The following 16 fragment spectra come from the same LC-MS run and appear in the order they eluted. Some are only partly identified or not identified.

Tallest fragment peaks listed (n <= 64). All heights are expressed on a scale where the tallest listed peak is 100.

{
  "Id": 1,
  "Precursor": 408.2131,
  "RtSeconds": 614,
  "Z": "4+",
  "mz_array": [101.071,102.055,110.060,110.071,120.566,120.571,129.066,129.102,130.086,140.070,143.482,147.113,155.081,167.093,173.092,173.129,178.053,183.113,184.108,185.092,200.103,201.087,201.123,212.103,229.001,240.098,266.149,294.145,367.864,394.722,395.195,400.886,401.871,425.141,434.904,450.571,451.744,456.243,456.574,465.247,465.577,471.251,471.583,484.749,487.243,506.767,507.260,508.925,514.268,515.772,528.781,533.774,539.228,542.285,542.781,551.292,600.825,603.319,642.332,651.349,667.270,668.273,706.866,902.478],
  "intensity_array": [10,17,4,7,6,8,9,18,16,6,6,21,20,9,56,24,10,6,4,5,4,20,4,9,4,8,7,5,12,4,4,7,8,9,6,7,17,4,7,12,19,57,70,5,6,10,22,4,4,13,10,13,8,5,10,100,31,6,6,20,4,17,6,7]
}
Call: AEQTVAQNK[Carbamidomethyl]NRGEK - very likely
Cleavages seen: 10 of 13; Neutral mass: 1628.823 Da
Assignments: 147.11 y1, 167.09 y3²⁺, 603.32 y5, 394.72 y6²⁺, 902.48 y7, 451.74 y7²⁺, 515.77 y8²⁺, 551.29 y9²⁺, 367.86 y9³⁺, 600.83 y10²⁺, 400.89 y10³⁺, 651.35 y11²⁺, 201.09 b2, 129.10 y1-H2O, 130.09 y1-NH3, 506.77 y8-H2O²⁺, 507.26 y8-NH3²⁺, 542.29 y9-H2O²⁺, 542.78 y9-NH3²⁺, 706.87 y12-NH3²⁺, 173.09 a2, 173.13 int(TV-CO), 183.11 int(TV-H2O), 200.10 int(AQ), 201.12 int(TV), 101.07 imm(Q), 102.06 imm(E)

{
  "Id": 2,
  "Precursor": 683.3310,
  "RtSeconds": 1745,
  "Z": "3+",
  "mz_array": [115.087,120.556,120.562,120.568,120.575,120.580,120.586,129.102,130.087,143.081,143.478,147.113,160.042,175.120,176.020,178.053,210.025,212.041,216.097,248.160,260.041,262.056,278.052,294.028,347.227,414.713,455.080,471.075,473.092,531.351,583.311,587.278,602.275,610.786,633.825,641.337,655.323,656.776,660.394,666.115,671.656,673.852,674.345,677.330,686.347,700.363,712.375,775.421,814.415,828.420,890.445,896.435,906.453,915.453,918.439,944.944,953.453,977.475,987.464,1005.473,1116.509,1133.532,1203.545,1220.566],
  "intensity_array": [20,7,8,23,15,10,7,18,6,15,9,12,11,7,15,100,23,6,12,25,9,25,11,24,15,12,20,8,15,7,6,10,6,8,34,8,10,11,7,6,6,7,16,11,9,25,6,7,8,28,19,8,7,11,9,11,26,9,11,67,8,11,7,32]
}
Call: AANSKDIQSQS[Formyl]DDEALVTK - very likely
Cleavages seen: 14 of 18; Neutral mass: 2046.971 Da
Assignments: 147.11 y1, 248.16 y2, 347.23 y3, 531.35 y5, 660.39 y6, 775.42 y7, 890.45 y8, 1005.47 y9, 1133.53 y10, 1220.57 y11, 610.79 y11²⁺, 896.44 y16²⁺, 953.45 y17²⁺, 143.08 b2, 587.28 b6, 700.36 b7, 828.42 b8, 414.71 b8²⁺, 915.45 b9, 129.10 y1-H2O, 130.09 y1-NH3, 987.46 y9-H2O, 1116.51 y10-NH3, 1203.55 y11-NH3, 602.28 y11-NH3²⁺, 944.94 y17-NH3²⁺, 115.09 a2, 677.33 parent-H2O³⁺, 216.10 int(QS)

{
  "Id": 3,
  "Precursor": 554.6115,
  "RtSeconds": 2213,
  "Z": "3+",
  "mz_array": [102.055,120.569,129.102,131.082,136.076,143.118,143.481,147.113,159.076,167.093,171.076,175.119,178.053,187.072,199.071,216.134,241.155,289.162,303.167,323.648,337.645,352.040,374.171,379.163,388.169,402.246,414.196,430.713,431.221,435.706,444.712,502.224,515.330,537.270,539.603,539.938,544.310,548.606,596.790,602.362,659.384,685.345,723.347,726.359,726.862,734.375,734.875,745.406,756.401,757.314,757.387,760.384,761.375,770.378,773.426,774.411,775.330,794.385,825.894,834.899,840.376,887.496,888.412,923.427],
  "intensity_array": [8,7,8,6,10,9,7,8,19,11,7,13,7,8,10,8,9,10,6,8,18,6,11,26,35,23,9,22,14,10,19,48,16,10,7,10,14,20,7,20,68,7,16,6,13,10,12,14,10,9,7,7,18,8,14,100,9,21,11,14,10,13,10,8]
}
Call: EAPYDPSKD[Carbamidomethyl]SILNR - toss-up
Neutral mass: 1660.813 Da
Assignments: 175.12 y1, 289.16 y2, 402.25 y3, 515.33 y4, 602.36 y5, 774.41 y6, 888.41 b8, 444.71 b8²⁺, 756.40 y6-H2O, 757.39 y6-NH3, 435.71 b8-H2O²⁺, 102.06 a1, 548.61 parent-H2O³⁺, 136.08 imm(Y)

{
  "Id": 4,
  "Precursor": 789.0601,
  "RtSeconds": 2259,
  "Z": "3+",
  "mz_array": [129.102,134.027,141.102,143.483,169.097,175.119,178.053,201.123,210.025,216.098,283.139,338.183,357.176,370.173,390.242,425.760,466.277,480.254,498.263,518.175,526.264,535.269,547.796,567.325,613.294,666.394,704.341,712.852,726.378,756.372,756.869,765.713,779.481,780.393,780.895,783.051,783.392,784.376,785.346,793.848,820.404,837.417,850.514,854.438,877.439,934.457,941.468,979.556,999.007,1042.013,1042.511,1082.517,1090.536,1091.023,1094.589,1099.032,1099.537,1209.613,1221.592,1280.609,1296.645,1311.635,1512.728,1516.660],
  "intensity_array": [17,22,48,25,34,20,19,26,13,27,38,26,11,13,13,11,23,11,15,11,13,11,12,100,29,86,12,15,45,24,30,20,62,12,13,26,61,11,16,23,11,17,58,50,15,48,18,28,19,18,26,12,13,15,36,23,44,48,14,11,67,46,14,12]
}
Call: [Delta:H(2)C(2)]-AANSKDIQSQSDDEALVTKYR - very likely
Cleavages seen: 19 of 20; Neutral mass: 2364.158 Da
Assignments: 175.12 y1, 338.18 y2, 466.28 y3, 567.33 y4, 666.39 y5, 779.48 y6, 390.24 y6²⁺, 850.51 y7, 425.76 y7²⁺, 979.56 y8, 1094.59 y9, 547.80 y9²⁺, 1209.61 y10, 1296.65 y11, 712.85 y12²⁺, 756.37 y13²⁺, 820.40 y14²⁺, 934.46 y16²⁺, 1042.01 y18²⁺, 1099.03 y19²⁺, 169.10 b2, 283.14 b3, 370.17 b4, 498.26 b5, 613.29 b6, 726.38 b7, 854.44 b8, 941.47 b9, 535.27 b10²⁺, 793.85 b15²⁺, 704.34 y12-NH3²⁺, 1090.54 y19-NH3²⁺, 480.25 b5-H2O, 837.42 b8-NH3, 526.26 b10-H2O²⁺, 141.10 a2, 783.05 parent-H2O³⁺, 201.12 int(VT), 216.10 int(QS), 357.18 int(DIQ), 756.87 y13²⁺ 13C, 783.39 parent-H2O³⁺ 13C, 1042.51 y18²⁺ 13C, 1099.54 y19²⁺ 13C

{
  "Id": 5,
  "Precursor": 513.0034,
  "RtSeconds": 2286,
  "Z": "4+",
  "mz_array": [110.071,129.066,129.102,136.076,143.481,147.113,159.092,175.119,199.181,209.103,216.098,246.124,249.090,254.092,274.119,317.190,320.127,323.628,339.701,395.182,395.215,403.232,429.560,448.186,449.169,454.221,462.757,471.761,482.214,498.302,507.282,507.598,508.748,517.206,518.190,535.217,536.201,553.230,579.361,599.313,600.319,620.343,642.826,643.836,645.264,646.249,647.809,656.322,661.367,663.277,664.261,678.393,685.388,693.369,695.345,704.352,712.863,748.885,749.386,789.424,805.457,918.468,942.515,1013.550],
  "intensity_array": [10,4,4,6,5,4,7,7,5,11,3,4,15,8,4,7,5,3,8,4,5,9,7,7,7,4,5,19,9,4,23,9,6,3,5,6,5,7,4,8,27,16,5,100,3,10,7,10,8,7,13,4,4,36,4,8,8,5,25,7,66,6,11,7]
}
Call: M[Oxidation]TAQSQVSWAHPEYIKR as its M+1 isotope - toss-up; or M[Oxidation]TAQSQ[Deamidated]VSWAHPEYIKR - long shot; or M[Oxidation]TAQ[Deamidated]SQVSWAHPEYIKR - long shot
Neutral mass: 2047.984 Da (M+1 peak)
Assignments under the best match: 175.12 y1, 579.36 y4, 805.46 y6, 403.23 y6²⁺, 942.52 y7, 471.76 y7²⁺, 1013.55 y8, 507.28 y8²⁺, 600.32 y9²⁺, 643.84 y10²⁺, 429.56 y10³⁺, 693.37 y11²⁺, 249.09 b2, 320.13 b3, 448.19 b4, 535.22 b5, 663.28 b6, 462.76 y7-H2O²⁺, 748.89 y12-NH3²⁺, 517.21 b5-H2O, 518.19 b5-NH3, 645.26 b6-H2O, 646.25 b6-NH3, 209.10 int(AH), 216.10 int(QS), 246.12 int(SW-CO), 274.12 int(SW), 395.18 int(WAH), 482.21 int(SWAH), 110.07 imm(H), 136.08 imm(Y), 159.09 imm(W), 749.39 y12-NH3²⁺ 13C

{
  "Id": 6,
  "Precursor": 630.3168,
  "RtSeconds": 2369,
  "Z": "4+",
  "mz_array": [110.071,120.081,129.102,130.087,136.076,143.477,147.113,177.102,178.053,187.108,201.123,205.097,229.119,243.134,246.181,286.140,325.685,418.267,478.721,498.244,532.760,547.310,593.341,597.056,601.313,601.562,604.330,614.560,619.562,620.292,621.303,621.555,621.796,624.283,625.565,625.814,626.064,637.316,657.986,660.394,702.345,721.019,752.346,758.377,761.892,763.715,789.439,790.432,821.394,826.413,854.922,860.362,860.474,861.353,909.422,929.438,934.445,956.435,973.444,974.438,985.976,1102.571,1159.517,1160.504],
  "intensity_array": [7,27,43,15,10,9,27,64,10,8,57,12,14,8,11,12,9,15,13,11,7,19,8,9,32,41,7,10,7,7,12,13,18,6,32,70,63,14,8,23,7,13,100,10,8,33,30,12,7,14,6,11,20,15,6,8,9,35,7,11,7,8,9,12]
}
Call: DLK[Carboxymethyl]VHSEEYEKNQAEIEATVK - long shot
Neutral mass: 2517.238 Da
Assignments: 147.11 y1, 246.18 y2, 418.27 y4, 547.31 y5, 660.39 y6, 789.44 y7, 860.47 y8, 1102.57 y10, 761.89 y13²⁺, 826.41 y14²⁺, 934.45 y16²⁺, 601.56 y20⁴⁺, 229.12 b2, 620.29 b15³⁺, 657.99 b16³⁺, 129.10 y1-H2O, 130.09 y1-NH3, 201.12 a2, 625.81 parent-H2O⁴⁺, 110.07 imm(H), 136.08 imm(Y), 626.06 parent-H2O⁴⁺ 13C

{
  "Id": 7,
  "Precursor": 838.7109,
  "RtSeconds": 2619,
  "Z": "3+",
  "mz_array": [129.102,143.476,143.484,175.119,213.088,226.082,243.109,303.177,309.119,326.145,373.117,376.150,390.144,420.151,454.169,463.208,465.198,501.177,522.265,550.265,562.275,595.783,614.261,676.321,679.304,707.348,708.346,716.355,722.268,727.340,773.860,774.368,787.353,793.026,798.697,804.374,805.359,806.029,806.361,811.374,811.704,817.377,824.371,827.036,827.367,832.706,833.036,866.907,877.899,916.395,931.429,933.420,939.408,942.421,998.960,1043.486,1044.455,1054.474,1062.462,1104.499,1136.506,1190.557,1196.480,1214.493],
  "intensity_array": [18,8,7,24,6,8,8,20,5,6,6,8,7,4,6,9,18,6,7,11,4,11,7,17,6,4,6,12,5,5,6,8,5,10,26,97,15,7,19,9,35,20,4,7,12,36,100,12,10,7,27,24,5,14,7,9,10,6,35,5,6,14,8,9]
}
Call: QNM[Oxidation]QLEWDQLKEQENVC[Carbamidomethyl]QR, carrying a sodium ion in place of a proton (+21.982 Da) at an undetermined site - very likely
Neutral mass: 2513.111 Da
Assignments: 175.12 y1, 303.18 y2, 463.21 y3, 562.28 y4, 676.32 y5, 805.36 y6, 933.42 y7, 1062.46 y8, 1190.56 y9, 595.78 y9²⁺, 716.36 y11²⁺, 773.86 y12²⁺, 866.91 y13²⁺, 942.42 y14²⁺, 998.96 y15²⁺, 1136.51 y17²⁺, 243.11 b2, 390.14 b3, 787.35 y6-H2O, 916.40 y7-NH3, 1044.46 y8-H2O, 707.35 y11-H2O²⁺, 1054.47 y16-NH3²⁺, 226.08 b2-NH3, 326.15 b3-CH4SO, 373.12 b3-NH3, 501.18 b4-NH3, 614.26 b5-NH3, 817.38 parent-CH4SO³⁺, 832.71 parent-H2O³⁺, 833.04 parent-NH3³⁺, 774.37 y12²⁺ 13C

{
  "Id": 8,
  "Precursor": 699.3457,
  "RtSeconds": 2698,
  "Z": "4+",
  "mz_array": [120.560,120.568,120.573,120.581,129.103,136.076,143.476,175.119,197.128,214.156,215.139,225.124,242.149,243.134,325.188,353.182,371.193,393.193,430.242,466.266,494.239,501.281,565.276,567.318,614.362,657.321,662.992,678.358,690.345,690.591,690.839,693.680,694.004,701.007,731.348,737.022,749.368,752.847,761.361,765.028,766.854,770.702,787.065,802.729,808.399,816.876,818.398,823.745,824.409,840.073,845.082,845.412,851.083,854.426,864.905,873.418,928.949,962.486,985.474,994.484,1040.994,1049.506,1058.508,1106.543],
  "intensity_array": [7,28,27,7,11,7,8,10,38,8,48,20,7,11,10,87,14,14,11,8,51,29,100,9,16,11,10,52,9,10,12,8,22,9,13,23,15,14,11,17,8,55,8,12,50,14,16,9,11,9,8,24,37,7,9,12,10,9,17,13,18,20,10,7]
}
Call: ELQLTEASSQKC[Carbamidomethyl]RDLNNQLATAM[Oxidation]R as its M+1 isotope - very likely
Cleavages seen: 11 of 23; Neutral mass: 2793.354 Da (M+1 peak)
Assignments: 175.12 y1, 393.19 y3, 494.24 y4, 565.28 y5, 678.36 y6, 694.00 y18³⁺, 737.02 y19³⁺, 770.70 y20³⁺, 808.40 y21³⁺, 851.08 y22³⁺, 243.13 b2, 371.19 b3, 994.48 b17²⁺, 1058.51 b18²⁺, 430.24 y4-CH4SO, 501.28 y5-CH4SO, 614.36 y6-CH4SO, 845.41 y14-NH3²⁺, 225.12 b2-H2O, 353.18 b3-H2O, 466.27 b4-H2O, 567.32 b5-H2O, 854.43 b8-H2O, 928.95 b16-NH3²⁺, 985.47 b17-H2O²⁺, 1049.51 b18-H2O²⁺, 1106.54 b19-NH3²⁺, 215.14 a2, 214.16 int(LQ-CO), 242.15 int(LQ)

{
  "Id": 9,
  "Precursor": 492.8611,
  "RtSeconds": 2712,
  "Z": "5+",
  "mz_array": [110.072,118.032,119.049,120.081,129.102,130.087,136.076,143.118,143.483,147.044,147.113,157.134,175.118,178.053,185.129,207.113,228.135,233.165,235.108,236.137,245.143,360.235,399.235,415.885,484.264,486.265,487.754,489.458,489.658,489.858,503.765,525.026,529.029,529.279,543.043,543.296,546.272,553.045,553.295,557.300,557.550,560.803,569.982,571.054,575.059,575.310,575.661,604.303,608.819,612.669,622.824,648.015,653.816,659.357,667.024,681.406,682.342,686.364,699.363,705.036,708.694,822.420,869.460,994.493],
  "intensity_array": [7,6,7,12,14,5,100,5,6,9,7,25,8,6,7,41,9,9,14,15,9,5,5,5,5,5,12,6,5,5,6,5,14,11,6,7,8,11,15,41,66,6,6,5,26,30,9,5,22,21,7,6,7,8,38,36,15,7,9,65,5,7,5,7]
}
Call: YALNYQRPPLHIDKFDEK[Carbamidomethyl]R - likely
Neutral mass: 2459.269 Da
Assignments: 175.12 y1, 360.24 y2, 245.14 y3²⁺, 604.30 y4, 994.49 y7, 622.82 y9²⁺, 569.98 y13³⁺, 612.67 y14³⁺, 667.02 y15³⁺, 705.04 y16³⁺, 235.11 b2, 503.77 b8²⁺, 608.82 b10²⁺, 236.14 y3-H2O²⁺, 207.11 a2, 489.46 parent-NH3⁵⁺, 157.13 int(AL-CO), 185.13 int(AL), 228.14 int(LN), 110.07 imm(H), 120.08 imm(F), 136.08 imm(Y), 489.66 parent-NH3⁵⁺ 13C, 489.86 parent-NH3⁵⁺ 13C2

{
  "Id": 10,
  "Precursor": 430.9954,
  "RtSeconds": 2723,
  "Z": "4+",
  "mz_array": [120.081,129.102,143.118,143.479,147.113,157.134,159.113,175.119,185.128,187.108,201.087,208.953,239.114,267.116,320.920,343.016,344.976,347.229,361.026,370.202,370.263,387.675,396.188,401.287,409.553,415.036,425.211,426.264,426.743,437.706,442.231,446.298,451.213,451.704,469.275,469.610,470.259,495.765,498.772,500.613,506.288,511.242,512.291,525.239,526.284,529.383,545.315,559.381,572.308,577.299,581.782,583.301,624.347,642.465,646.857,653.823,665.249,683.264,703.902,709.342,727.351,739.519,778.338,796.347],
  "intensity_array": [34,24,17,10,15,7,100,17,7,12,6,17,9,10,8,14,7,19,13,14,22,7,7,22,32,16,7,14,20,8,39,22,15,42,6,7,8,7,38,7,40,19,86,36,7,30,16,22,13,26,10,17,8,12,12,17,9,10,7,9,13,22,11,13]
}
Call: SVEEH[Carbamidomethyl]ETLPLKIIR - long shot; or [Carbamidomethyl]-SVEEHETLPLKIIR - long shot; or SVEEHE[Carbamidomethyl]TLPLKIIR - long shot; or SVEE[Carbamidomethyl]HETLPLKIIR - long shot
Neutral mass: 1719.952 Da
Assignments under the best match: 175.12 y1, 401.29 y3, 529.38 y4, 642.47 y5, 739.52 y6, 370.26 y6²⁺, 426.26 y10³⁺, 469.28 y11³⁺, 512.29 y12³⁺, 545.32 y13³⁺, 187.11 b2, 159.11 a2, 426.74 parent-NH3⁴⁺, 469.61 y11³⁺ 13C

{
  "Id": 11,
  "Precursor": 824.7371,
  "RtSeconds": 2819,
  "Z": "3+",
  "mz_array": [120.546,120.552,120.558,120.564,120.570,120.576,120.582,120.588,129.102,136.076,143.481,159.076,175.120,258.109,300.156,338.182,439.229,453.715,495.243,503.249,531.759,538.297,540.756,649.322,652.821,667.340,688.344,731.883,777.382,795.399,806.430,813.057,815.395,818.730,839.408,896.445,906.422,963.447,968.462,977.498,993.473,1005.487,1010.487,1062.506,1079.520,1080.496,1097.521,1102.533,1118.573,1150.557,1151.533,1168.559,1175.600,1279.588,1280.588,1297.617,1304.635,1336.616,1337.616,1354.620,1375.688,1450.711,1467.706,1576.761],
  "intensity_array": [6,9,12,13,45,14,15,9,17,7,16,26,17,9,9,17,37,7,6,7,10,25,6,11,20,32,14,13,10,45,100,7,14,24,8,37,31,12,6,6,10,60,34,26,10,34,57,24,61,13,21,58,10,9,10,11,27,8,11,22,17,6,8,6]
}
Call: KYELDQEVIE[Carbamidomethyl]ASNTQEVTYR - likely
Neutral mass: 2471.189 Da
Assignments: 175.12 y1, 338.18 y2, 439.23 y3, 538.30 y4, 667.34 y5, 795.40 y6, 896.45 y7, 1010.49 y8, 1097.52 y9, 1168.56 y10, 1354.62 y11, 1467.71 y12, 649.32 b5, 777.38 b6, 906.42 b7, 453.72 b7²⁺, 1005.49 b8, 503.25 b8²⁺, 1118.57 b9, 1304.64 b10, 652.82 b10²⁺, 688.34 b11²⁺, 1576.76 b13, 839.41 b14²⁺, 1079.52 y9-H2O, 1080.50 y9-NH3, 540.76 y9-NH3²⁺, 1150.56 y10-H2O, 1151.53 y10-NH3, 1336.62 y11-H2O, 977.50 a8, 818.73 parent-H2O³⁺, 159.08 int(AS), 258.11 int(QE), 300.16 int(IE[Carbamidomethyl]), 136.08 imm(Y), 1337.62 y11-H2O 13C

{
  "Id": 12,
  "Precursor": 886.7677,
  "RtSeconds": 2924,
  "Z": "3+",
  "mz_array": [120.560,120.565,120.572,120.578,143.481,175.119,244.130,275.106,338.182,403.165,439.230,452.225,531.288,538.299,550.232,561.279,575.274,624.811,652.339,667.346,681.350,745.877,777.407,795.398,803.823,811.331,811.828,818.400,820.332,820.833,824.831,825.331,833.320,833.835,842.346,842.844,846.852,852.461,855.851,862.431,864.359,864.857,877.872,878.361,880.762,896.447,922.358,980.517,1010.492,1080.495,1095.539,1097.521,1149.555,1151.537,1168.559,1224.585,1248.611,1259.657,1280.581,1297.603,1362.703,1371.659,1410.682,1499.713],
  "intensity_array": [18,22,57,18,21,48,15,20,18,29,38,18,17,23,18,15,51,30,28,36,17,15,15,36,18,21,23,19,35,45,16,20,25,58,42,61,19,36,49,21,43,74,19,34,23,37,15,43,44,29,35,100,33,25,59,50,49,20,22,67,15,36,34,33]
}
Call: SK[Formyl]KYELDQEVIEASNTQEVTYR - toss-up; or S[Formyl]KKYELDQEVIEASNTQEVTYR - long shot; or [Formyl]-SKKYELDQEVIEASNTQEVTYR - long shot; or SKK[Formyl]YELDQEVIEASNTQEVTYR - long shot
Neutral mass: 2657.281 Da
Assignments under the best match: 175.12 y1, 338.18 y2, 439.23 y3, 538.30 y4, 667.35 y5, 795.40 y6, 896.45 y7, 1010.49 y8, 1097.52 y9, 1168.56 y10, 1297.60 y11, 1410.68 y12, 244.13 b2, 777.41 b6, 1149.56 b9, 575.27 b9²⁺, 1248.61 b10, 624.81 b10²⁺, 681.35 b11²⁺, 745.88 b12²⁺, 1080.50 y9-NH3, 1151.54 y10-NH3, 1280.58 y11-NH3, 880.76 parent-H2O³⁺

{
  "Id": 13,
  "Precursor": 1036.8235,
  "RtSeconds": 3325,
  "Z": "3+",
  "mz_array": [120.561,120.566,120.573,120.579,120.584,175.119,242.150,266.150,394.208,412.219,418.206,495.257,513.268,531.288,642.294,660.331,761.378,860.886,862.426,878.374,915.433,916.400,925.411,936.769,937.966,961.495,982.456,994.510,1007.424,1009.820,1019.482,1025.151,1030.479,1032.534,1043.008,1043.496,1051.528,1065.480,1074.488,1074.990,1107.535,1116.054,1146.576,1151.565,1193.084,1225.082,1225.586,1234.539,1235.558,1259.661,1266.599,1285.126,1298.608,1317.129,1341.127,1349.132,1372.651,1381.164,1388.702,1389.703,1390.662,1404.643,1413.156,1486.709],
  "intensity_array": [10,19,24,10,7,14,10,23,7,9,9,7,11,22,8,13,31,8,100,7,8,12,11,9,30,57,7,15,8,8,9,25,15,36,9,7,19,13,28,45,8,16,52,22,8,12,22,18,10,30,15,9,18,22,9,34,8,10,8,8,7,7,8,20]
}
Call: [Formyl]-GTLQTMM[Oxidation]AENIRDNTELNAVTTELQDR - toss-up; or GT[Formyl]LQTMM[Oxidation]AENIRDNTELNAVTTELQDR - long shot
Neutral mass: 3107.449 Da
Assignments under the best match: 175.12 y1, 418.21 y3, 531.29 y4, 266.15 y4²⁺, 660.33 y5, 761.38 y6, 862.43 y7, 961.50 y8, 1032.53 y9, 1146.58 y10, 1259.66 y11, 1388.70 y12, 937.97 y16²⁺, 994.51 y17²⁺, 1051.53 y18²⁺, 1116.05 y19²⁺, 1151.57 y20²⁺, 1341.13 y23²⁺, 878.37 b8, 1007.42 b9, 1234.54 b11, 1390.66 b12, 860.89 b15²⁺, 925.41 b16²⁺, 1074.49 b19²⁺, 1225.08 b22²⁺, 1043.01 y18-NH3²⁺, 1107.54 y19-NH3²⁺, 642.29 b6-H2O, 1372.65 b12-H2O, 916.40 b16-H2O²⁺, 1065.48 b19-H2O²⁺, 242.15 int(LQ), 1074.99 b19²⁺ 13C, 1225.59 b22²⁺ 13C, 1389.70 y12 13C

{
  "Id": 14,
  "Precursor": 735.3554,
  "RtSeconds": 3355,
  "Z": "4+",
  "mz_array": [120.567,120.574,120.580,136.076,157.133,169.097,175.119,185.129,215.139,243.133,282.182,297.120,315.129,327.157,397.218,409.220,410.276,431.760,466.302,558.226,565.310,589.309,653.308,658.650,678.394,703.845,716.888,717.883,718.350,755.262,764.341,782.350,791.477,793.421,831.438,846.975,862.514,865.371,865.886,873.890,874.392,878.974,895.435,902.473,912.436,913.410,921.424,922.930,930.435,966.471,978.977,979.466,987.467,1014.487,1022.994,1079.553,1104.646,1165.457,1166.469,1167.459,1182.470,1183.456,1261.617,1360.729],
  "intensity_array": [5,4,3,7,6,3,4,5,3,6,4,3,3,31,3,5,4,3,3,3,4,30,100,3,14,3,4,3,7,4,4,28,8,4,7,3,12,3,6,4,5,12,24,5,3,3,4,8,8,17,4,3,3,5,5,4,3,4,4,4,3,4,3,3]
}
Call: unidentified
Neutral mass: 2937.392 Da

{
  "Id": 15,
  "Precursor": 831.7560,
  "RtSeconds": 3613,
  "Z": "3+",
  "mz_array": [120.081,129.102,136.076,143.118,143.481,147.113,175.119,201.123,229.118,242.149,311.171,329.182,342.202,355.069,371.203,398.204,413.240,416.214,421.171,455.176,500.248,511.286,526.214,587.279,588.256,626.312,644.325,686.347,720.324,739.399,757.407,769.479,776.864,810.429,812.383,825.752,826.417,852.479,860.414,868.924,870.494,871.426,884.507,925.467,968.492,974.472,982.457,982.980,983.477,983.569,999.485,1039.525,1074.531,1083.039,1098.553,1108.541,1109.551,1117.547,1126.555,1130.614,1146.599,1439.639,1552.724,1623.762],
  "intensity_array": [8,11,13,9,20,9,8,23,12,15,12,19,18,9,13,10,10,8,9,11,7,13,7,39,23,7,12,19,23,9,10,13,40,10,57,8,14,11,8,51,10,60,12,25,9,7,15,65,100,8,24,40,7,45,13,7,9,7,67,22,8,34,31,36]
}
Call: AGLSSIDLLALD[Dehydrated]EDVQGQVSESHK - long shot; or AGLSSIDLLALDED[Dehydrated]VQGQVSESHK - long shot; or AGLSSIDLLALDE[Dehydrated]DVQGQVSESHK - long shot
Neutral mass: 2492.246 Da
Assignments under the best match: 147.11 y1, 371.20 y3, 500.25 y4, 587.28 y5, 686.35 y6, 871.43 y8, 999.49 y9, 1098.55 y10, 1439.64 y13, 720.32 y13²⁺, 1552.72 y14, 776.86 y14²⁺, 1623.76 y15, 812.38 y15²⁺, 868.92 y16²⁺, 925.47 y17²⁺, 982.98 y18²⁺, 1039.53 y19²⁺, 1083.04 y20²⁺, 1126.56 y21²⁺, 242.15 b3, 329.18 b4, 416.21 b5, 644.33 b7, 757.41 b8, 870.49 b9, 129.10 y1-H2O, 982.46 y9-NH3, 860.41 y16-NH3²⁺, 974.47 y18-NH3²⁺, 1074.53 y20-NH3²⁺, 1117.55 y21-H2O²⁺, 311.17 b4-H2O, 398.20 b5-H2O, 511.29 b6-H2O, 626.31 b7-H2O, 739.40 b8-H2O, 852.48 b9-H2O, 825.75 parent-H2O³⁺, 201.12 int(LS), 229.12 int(ID), 342.20 int(IDL), 413.24 int(DLLA), 455.18 int(LD[Dehydrated]ED), 983.48 y18²⁺ 13C

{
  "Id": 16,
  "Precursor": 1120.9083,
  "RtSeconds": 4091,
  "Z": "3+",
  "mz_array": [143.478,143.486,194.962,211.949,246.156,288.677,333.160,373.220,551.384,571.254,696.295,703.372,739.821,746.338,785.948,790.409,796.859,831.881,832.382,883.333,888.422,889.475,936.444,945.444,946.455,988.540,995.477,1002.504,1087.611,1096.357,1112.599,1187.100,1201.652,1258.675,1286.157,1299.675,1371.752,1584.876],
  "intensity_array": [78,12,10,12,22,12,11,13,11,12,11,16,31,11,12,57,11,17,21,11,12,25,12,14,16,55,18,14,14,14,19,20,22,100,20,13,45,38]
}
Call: M[Oxidation]K[Carboxymethyl]PGC[Carbamidomethyl]EQFAVAADIALGGVLGNVVVSTQDIAR - long shot
Neutral mass: 3359.703 Da
Assignments: 246.16 y2, 703.37 y6, 790.41 y7, 889.48 y8, 988.54 y9, 1087.61 y10, 1201.65 y11, 1258.68 y12, 1371.75 y13, 1584.88 y16, 796.86 b14²⁺, 832.38 b15²⁺, 995.48 b19²⁺, 1187.10 b23²⁺, 1286.16 b25²⁺

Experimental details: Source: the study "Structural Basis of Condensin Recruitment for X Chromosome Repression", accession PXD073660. Taxon: Caenorhabditis elegans. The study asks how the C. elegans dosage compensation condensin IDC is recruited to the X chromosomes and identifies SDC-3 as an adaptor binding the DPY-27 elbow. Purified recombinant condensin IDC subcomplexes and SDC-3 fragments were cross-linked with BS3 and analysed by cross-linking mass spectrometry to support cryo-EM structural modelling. Peptides were generated by digestion with trypsin. Which instrument? Orbitrap Ascend.